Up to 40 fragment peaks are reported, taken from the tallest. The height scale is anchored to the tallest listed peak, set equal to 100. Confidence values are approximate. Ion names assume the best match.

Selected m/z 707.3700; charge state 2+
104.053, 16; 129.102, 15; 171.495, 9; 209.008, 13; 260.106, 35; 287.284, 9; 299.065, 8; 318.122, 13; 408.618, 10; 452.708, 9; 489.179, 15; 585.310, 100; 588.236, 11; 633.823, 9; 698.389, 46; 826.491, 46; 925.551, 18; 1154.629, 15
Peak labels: 585.310 y(5), 698.389 y(6), 826.491 y(7), 925.551 y(8), 1154.629 y(10), 260.106 b(2), 489.179 b(4), 588.236 b(5), 104.053 imm(M)
Potential peptides:
  MQNDVKLPQGQR, 0.90
Monoisotopic mass: 1412.7194 Da; Error: +4.3 ppm; Explained intensity: 76%; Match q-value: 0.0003; Protein's organism: Homo sapiens; Measured neutral mass: 1412.725 Da; Stretches of unproven order: M1-Q2, N3-D4, P8-R12

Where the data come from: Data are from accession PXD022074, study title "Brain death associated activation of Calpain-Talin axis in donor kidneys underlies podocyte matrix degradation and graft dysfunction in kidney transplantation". Sample from Homo sapiens. Conditions of this sample: run type: fraction series; material: kidney cortex biopsy, pooled; fraction: gel slice 18. Protease for the digest: trypsin. Data acquired on Q Exactive HF.